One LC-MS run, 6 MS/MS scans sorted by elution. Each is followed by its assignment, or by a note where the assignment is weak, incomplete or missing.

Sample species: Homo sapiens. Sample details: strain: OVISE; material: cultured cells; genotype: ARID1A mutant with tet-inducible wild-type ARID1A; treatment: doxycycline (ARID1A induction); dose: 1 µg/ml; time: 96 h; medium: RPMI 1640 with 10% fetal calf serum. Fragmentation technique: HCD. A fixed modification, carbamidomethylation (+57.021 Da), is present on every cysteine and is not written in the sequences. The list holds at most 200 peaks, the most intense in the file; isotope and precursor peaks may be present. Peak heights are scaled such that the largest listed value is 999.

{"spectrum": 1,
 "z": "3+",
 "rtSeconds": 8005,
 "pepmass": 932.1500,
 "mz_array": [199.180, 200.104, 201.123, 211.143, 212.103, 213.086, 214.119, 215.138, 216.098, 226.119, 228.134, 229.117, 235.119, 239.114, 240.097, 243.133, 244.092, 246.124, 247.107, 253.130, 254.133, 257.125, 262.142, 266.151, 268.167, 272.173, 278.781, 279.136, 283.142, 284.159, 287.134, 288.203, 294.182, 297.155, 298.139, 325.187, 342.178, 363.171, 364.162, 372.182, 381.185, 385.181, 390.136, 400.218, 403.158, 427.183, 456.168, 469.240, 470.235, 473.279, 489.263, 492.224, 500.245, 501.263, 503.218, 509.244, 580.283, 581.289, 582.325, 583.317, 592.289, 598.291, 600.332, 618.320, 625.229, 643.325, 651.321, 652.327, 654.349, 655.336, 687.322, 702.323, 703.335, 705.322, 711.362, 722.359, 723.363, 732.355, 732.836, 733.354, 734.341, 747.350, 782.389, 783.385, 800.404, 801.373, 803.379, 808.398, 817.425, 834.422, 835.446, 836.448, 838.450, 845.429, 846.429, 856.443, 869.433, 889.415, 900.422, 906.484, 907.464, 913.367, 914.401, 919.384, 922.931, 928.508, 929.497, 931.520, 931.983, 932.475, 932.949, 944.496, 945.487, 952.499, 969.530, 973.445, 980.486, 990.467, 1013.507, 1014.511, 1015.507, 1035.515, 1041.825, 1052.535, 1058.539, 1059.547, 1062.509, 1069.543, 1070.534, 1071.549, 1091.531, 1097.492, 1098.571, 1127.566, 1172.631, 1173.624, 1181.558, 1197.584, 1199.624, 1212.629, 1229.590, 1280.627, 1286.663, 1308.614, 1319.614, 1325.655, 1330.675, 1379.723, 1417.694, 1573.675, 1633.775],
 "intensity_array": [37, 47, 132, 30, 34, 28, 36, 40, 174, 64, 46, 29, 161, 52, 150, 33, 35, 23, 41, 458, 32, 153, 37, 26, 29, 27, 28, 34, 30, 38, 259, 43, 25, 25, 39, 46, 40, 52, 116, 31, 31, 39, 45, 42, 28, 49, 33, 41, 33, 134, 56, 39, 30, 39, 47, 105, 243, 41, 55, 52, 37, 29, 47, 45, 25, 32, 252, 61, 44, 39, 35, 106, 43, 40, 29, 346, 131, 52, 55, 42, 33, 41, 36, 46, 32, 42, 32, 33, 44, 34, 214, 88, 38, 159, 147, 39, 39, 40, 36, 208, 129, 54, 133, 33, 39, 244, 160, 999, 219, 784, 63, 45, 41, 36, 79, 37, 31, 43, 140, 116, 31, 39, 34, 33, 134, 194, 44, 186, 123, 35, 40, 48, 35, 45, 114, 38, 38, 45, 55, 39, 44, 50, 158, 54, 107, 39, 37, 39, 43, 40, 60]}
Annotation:
int(AAA): 214.119
b2: 216.098
y2-18: 235.119
y2: 253.130
y2 isotope: 254.133
b3: 287.134
int(AAAQ): 342.178
y3-17: 364.162
y3: 381.185
int(QQQ): 385.181
b4: 400.218
y4-17: 492.224
b5: 501.263
y4: 509.244
y5: 580.283
y5 isotope: 581.289
b6-18: 582.325
b6-17: 583.317
b6: 600.332
y6: 651.321
y6 isotope: 652.327
y7-17: 705.322
b7-17: 711.362
y7: 722.359
y7 isotope: 723.363
y8: 835.446
y8 isotope: 836.448
b8-18: 838.450
b8: 856.443
y9: 906.484
b9-17: 952.499
b9: 969.530
y10: 1069.543
y11: 1197.584
y12-17: 1308.614
y12: 1325.655
Possible peptides:
* TNALTVQQLTAAQQQQYALAAAQQPH isolated at M+1 | probable, 85%
* something else | outside chance, 15%

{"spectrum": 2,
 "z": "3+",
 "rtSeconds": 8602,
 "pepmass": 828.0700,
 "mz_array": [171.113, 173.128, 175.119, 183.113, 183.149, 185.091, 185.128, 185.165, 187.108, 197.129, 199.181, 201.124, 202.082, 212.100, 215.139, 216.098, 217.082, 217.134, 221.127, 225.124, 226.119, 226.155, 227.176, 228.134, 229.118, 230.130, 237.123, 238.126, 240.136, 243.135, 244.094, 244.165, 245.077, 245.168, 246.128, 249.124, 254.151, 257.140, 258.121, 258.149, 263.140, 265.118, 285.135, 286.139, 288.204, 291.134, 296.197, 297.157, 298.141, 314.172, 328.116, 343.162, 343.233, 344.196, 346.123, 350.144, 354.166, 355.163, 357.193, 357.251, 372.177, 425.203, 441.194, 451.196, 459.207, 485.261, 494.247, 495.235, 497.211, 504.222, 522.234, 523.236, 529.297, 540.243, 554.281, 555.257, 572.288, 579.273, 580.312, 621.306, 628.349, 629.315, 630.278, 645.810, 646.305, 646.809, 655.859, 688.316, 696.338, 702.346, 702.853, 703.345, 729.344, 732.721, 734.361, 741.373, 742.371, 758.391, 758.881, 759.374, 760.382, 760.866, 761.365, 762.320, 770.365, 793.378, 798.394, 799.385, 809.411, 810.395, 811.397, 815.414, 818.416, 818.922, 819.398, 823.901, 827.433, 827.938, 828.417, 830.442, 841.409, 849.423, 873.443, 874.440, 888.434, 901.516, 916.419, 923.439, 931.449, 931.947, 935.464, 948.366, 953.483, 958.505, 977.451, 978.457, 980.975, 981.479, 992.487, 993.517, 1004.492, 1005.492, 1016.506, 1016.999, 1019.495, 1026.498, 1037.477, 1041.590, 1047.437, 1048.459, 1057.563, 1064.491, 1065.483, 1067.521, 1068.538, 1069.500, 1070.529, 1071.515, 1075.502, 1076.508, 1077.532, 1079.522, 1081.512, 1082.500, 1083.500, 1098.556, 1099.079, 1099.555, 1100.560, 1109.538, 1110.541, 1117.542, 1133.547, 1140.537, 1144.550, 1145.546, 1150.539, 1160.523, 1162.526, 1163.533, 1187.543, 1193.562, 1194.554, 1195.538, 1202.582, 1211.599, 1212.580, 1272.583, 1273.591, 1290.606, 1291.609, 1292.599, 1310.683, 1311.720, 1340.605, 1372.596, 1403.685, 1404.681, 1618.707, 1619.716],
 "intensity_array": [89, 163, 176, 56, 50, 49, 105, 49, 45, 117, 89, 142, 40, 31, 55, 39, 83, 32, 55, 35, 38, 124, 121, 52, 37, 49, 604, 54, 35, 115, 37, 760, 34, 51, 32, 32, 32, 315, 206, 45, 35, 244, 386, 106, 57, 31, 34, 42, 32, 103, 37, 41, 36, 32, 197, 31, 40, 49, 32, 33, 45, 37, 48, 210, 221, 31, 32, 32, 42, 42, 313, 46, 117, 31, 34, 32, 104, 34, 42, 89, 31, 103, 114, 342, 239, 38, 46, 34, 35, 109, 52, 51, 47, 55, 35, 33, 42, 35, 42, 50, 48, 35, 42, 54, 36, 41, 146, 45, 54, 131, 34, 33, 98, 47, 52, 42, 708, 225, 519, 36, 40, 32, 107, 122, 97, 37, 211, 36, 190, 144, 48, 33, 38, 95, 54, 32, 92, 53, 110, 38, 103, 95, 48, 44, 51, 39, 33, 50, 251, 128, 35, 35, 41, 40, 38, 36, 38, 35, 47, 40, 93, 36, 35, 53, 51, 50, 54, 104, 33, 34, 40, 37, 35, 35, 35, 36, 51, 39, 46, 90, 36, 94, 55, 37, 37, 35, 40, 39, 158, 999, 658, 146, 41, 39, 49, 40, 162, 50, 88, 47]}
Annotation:
int(AV): 171.113
int(VS): 187.108
int(VP): 197.129
int(LL-28): 199.181
int(EV-28): 201.124
int(NS): 202.082
int(PN): 212.100
int(EL-28): 215.139
int(SE): 217.082
int(EL-18): 225.124
y2-18: 226.155
int(LL): 227.176
int(EV): 229.118
int(WA-28): 230.130
a2: 237.123
a2 isotope: 238.126
int(EL): 243.135
y2: 244.165
y2 isotope: 245.168
int(WA): 258.121
b2: 265.118
int(GEV): 286.139
int(SEE-18): 328.116
y3: 343.233
int(SEE): 346.123
int(EEL-18): 354.166
int(WAV): 357.193
int(EEL): 372.177
b3: 451.196
int(SEEL): 459.207
int(EELL): 485.261
b4-18: 504.222
b4: 522.234
b4 isotope: 523.236
y5: 529.297
b5: 621.306
y13^2: 645.810
y14^2: 702.346
y14^2 isotope: 702.853
y7: 741.373
y15^2: 758.881
y8: 798.394
y18^2: 931.449
y18^2 isotope: 931.947
y9: 935.464
b18^2: 977.451
y19^2: 980.975
y19^2 isotope: 981.479
y10: 992.487
y20^2: 1016.506
y20^2 isotope: 1016.999
b9: 1079.522
y21^2: 1109.538
y12: 1193.562
y13-18: 1272.583
y13-17: 1273.591
y13: 1290.606
y13 isotope: 1291.609
b12: 1403.685
b12 isotope: 1404.681
Possible peptides:
* TYWAVSEELLPNSGHGPDGEVPK | secure, 99%

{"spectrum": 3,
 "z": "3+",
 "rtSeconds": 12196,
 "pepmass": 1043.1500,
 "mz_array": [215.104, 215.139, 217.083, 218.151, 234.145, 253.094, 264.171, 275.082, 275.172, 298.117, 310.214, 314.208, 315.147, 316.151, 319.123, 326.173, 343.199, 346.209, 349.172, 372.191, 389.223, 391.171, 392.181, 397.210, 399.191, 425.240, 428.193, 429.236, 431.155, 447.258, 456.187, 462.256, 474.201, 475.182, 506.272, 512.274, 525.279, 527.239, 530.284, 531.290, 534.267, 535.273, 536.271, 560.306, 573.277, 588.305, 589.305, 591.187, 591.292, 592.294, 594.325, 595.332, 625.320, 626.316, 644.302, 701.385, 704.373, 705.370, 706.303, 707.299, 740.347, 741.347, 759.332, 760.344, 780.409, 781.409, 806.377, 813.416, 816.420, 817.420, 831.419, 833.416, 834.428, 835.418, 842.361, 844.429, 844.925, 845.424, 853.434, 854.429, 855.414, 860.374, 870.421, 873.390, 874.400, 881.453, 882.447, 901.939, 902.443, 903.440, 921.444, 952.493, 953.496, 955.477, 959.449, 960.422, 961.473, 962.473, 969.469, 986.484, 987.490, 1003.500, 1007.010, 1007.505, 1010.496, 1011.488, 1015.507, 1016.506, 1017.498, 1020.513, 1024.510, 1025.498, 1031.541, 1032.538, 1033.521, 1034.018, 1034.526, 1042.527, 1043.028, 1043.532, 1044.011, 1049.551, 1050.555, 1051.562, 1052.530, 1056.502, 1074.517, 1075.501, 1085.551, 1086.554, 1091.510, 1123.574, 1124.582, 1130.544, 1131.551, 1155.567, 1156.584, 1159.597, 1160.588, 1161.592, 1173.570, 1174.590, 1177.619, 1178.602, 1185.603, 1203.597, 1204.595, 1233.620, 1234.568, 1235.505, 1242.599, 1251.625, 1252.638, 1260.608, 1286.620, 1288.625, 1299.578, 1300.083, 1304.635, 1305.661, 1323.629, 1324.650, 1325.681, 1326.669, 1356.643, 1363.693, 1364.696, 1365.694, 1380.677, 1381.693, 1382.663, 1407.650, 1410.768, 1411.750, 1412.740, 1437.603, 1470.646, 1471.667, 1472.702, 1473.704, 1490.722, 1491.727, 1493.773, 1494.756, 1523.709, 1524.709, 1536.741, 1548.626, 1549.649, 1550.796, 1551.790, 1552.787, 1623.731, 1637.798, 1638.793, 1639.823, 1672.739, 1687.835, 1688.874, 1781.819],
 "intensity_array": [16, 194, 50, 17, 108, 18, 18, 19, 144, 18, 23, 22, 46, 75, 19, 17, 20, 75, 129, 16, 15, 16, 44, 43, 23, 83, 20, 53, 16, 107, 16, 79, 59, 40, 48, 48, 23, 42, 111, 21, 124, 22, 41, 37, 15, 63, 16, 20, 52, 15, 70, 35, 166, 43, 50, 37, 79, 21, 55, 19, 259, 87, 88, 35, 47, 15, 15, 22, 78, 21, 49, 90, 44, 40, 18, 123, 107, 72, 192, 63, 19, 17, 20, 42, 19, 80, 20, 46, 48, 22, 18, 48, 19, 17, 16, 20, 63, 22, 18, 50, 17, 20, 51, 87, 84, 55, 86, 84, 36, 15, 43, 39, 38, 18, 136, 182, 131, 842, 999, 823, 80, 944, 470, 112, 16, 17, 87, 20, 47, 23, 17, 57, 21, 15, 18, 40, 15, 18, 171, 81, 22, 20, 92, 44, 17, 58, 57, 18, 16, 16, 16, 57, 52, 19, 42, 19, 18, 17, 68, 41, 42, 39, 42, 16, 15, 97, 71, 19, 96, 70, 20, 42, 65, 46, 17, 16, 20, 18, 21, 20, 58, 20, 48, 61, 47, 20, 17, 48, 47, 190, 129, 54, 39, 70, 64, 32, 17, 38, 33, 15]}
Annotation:
int(VD): 215.104
b2: 215.139
int(DT): 217.083
y2: 234.145
int(NC): 275.082
int(PVI): 310.214
b3: 314.208
int(WQ): 315.147
int(VDT): 316.151
y3: 349.172
int(IDY): 392.181
int(PVID): 425.240
b4: 429.236
int(DNSN): 431.155
y4: 462.256
int(PGFGD): 474.201
b5-18: 512.274
y9^2: 525.279
b5: 530.284
b5 isotope: 531.290
int(PVIDY): 588.305
int(PVIDY) isotope: 589.305
y5: 625.320
int(PVIDYI): 701.385
y6: 740.347
y6 isotope: 741.347
b8-18: 813.416
b8: 831.419
y7-18: 835.418
y7: 853.434
y8: 952.493
y8 isotope: 953.496
y9-18: 1031.541
y9-18 isotope: 1032.538
y9: 1049.551
y9 isotope: 1050.555
y9 2nd isotope: 1051.562
b11-18: 1056.502
b11: 1074.517
b12-18: 1155.567
y10-18: 1159.597
y10-17: 1160.588
y10-17 isotope: 1161.592
b12: 1173.570
y10: 1177.619
a13: 1260.608
b13: 1288.625
y11: 1363.693
y11 isotope: 1364.696
y11 2nd isotope: 1365.694
y12: 1523.709
y12 isotope: 1524.709
Possible peptides:
* TIVDTPGFGDAVDNSNCWQPVIDYIDSK isolated at M+1 | favoured, 65%
* TIVDTPGFGDAVDN(deam)SNCWQPVIDYIDSK | outside chance, 10%
* TIVDTPGFGDAVDNSN(deam)CWQPVIDYIDSK | outside chance, 10%
Further peaks fit a co-eluting peptide: APIDHGLEQLETWFTAGAK (2+, m/z 1042.53): y2 218.151, y3 275.172, y4 346.209, b4 397.210, y5 447.258, b5 534.267, b6 591.292, y6 594.325, b7 704.373, y7 780.409, b8 833.416, y8 881.453, b9 961.473, y9 1010.496, y10 1123.574, b11 1203.597, y12 1380.677, b13 1490.722, y13 1493.773, b14 1637.798, y15 1687.835

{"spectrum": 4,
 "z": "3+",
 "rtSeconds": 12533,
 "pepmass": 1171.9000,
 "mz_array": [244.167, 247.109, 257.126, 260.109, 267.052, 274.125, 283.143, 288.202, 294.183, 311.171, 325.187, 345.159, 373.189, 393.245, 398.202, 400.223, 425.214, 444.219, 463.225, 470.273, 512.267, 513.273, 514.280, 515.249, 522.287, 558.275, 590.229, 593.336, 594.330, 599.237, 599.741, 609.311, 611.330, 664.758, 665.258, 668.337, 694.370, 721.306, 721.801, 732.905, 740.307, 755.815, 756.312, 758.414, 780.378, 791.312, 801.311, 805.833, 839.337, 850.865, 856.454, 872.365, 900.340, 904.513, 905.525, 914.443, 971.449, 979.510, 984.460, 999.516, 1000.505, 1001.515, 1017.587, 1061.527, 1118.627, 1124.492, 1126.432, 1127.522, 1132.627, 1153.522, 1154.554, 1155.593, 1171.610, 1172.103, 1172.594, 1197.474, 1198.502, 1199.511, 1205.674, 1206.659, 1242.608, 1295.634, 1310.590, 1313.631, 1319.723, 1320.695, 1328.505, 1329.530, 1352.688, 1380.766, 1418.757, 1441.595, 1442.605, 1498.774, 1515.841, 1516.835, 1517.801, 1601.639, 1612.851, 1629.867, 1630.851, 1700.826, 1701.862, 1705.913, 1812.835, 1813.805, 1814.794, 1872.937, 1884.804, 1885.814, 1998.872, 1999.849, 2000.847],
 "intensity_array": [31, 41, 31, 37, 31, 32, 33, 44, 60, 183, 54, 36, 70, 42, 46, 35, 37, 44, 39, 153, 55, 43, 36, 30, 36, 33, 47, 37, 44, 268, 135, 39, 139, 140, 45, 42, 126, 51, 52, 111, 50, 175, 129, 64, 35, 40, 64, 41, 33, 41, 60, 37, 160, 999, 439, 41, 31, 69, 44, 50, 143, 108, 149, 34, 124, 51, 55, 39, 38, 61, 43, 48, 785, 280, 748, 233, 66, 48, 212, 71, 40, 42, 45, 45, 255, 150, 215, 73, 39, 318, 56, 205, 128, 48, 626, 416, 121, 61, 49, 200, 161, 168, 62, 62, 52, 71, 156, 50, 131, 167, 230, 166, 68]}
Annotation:
y2: 294.183
int(NPV): 311.171
int(ICV): 373.189
y3: 393.245
int(PVNS): 398.202
int(NPVN): 425.214
int(PITAE): 512.267
y4: 522.287
b11-18^2: 590.229
y5: 593.336
y11-18^2: 594.330
b11^2: 599.237
b11^2 isotope: 599.741
b12^2: 664.758
b12^2 isotope: 665.258
y6: 694.370
b13^2: 721.306
b7: 740.307
y14^2: 758.414
b14^2: 801.311
b15^2: 850.865
b8: 900.340
y8: 904.513
y9: 1017.587
y10: 1118.627
b10: 1126.432
b11: 1197.474
y11: 1205.674
y12: 1319.723
b12: 1328.505
y13: 1418.757
b13: 1441.595
b13 isotope: 1442.605
y14: 1515.841
y14 isotope: 1516.835
b14: 1601.639
y15-17: 1612.851
y15: 1629.867
b16: 1813.805
b17: 1884.804
b17 isotope: 1885.814
b18: 1998.872
Possible peptides:
* TAACAQHCPEAMICVIANPVNSTIPITAEVFK | secure, 99%

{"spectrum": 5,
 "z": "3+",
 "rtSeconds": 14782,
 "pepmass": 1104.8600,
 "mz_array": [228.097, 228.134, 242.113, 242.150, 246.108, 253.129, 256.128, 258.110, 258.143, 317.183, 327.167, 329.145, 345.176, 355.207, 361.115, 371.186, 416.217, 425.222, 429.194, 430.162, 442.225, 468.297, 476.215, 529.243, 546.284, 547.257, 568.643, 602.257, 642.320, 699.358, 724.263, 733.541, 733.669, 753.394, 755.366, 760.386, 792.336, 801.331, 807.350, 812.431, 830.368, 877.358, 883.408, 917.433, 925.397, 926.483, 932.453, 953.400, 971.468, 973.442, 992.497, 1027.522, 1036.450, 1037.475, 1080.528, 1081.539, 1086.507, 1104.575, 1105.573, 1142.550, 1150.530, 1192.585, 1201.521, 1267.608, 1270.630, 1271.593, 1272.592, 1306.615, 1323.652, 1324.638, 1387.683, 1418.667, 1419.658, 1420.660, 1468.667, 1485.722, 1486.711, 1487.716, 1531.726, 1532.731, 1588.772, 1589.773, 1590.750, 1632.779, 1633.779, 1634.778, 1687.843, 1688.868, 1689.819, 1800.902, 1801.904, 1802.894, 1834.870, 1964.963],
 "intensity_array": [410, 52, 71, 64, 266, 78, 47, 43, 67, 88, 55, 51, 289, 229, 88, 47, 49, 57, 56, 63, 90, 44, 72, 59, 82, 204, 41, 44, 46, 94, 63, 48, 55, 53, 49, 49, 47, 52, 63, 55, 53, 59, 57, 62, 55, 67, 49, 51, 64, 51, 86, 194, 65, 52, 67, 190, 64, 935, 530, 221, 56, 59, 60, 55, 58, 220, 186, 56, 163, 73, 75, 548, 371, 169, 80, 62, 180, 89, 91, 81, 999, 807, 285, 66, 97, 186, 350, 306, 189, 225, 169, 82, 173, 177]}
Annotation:
b3-18: 228.097
int(NL): 228.134
int(LQ): 242.150
b3: 246.108
int(SAV): 258.143
a4: 317.183
b4-18: 327.167
int(QEA): 329.145
b4: 345.176
y3: 355.207
int(EAC): 361.115
int(ALQE): 442.225
y4: 468.297
b5: 476.215
b6-18: 529.243
b6: 547.257
b7-18: 642.320
y6: 699.358
y7: 812.431
b9: 917.433
y8: 926.483
y9: 1027.522
y10: 1142.550
y11: 1271.593
y11 isotope: 1272.592
y12: 1418.667
y14: 1588.772
y14 isotope: 1589.773
y15: 1687.843
y16: 1800.902
y16 isotope: 1801.904
y16 2nd isotope: 1802.894
Possible peptides:
* SSAVMALQEACEAYLVGLFEDTNLCAIHAK isolated at M+1 | probable, 85%
* something else | outside chance, 15%

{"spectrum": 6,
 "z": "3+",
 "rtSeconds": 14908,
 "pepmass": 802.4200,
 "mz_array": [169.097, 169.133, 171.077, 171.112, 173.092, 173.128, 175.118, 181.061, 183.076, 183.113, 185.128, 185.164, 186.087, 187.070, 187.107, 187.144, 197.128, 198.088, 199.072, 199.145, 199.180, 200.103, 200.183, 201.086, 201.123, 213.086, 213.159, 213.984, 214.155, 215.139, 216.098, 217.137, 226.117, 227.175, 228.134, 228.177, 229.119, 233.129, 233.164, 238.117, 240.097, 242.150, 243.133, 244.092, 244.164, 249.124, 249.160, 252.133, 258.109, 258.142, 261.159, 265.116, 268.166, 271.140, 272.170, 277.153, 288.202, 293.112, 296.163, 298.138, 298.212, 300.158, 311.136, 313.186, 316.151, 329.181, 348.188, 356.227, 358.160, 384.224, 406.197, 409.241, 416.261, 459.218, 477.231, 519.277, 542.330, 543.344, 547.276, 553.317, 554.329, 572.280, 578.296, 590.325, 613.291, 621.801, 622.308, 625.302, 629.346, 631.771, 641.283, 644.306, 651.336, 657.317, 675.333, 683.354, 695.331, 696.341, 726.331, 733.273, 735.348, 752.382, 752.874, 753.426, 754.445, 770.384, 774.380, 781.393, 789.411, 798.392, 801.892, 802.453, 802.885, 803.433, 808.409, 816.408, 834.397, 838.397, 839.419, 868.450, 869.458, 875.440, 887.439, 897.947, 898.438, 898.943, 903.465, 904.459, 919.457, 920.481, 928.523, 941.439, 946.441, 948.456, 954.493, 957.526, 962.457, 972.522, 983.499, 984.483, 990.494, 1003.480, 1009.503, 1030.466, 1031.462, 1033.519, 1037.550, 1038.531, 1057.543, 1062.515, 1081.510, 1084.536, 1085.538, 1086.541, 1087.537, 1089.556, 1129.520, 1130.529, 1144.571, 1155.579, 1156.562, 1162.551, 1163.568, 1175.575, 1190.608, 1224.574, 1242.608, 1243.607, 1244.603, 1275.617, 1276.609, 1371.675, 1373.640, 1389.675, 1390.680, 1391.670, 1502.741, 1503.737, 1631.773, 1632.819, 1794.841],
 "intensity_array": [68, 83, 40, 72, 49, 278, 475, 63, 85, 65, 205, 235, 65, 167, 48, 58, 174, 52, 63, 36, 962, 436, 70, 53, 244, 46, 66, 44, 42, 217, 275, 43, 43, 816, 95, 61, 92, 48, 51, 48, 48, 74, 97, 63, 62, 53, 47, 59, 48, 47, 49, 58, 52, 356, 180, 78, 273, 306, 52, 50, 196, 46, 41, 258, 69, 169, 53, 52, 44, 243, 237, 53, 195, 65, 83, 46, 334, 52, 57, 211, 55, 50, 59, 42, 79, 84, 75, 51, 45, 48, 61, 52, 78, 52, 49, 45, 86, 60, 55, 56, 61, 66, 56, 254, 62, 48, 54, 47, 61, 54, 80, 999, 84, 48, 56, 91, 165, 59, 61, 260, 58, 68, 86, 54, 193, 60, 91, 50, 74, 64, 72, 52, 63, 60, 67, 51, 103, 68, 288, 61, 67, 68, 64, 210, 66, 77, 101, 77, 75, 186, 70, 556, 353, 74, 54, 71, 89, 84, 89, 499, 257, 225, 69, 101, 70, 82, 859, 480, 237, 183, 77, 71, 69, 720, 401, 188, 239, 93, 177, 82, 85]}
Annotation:
int(AT): 173.092
int(SL-28): 173.128
y1: 175.118
int(SL-18): 183.113
int(LA): 185.128
a2: 199.180
int(AQ): 200.103
a2 isotope: 200.183
int(SL): 201.123
int(QL-28): 214.155
int(EL-28): 215.139
b2: 227.175
b2 isotope: 228.177
int(LF-28): 233.164
int(QL): 242.150
int(EL): 243.133
int(LY-28): 249.160
int(LF): 261.159
int(YE-28): 265.116
int(AQA): 271.140
int(LY): 277.153
y2: 288.202
int(YE): 293.112
int(DSL-18): 298.138
b3: 298.212
int(LAQ): 313.186
int(DSL): 316.151
int(ALY): 348.188
int(LAQA): 384.224
int(LYE): 406.197
b4-17: 409.241
y3: 416.261
int(ALYE): 477.231
int(LYEL): 519.277
y4: 553.317
y10^2: 578.296
y11-17^2: 613.291
y11^2: 621.801
y11^2 isotope: 622.308
y12^2: 695.331
y6: 753.426
y14^2: 816.408
y7: 868.450
y7 isotope: 869.458
y15^2: 897.947
y16^2: 954.493
y8: 983.499
y9: 1084.536
y9 isotope: 1085.538
y9 2nd isotope: 1086.541
y9 3rd isotope: 1087.537
y19^2: 1089.556
y10: 1155.579
y11-18: 1224.574
y11: 1242.608
y11 isotope: 1243.607
y11 2nd isotope: 1244.603
y12-18: 1371.675
y12: 1389.675
y12 isotope: 1390.680
y13: 1502.741
y13 isotope: 1503.737
y14: 1631.773
y15: 1794.841
Possible peptides:
* ILAQALYELFSATDDSLHQLR isolated at M+1 | favoured, 75%
* ILAQ(deam)ALYELFSATDDSLHQLR | outside chance, 10%
Either deamidation, or the instrument picked a heavier isotope.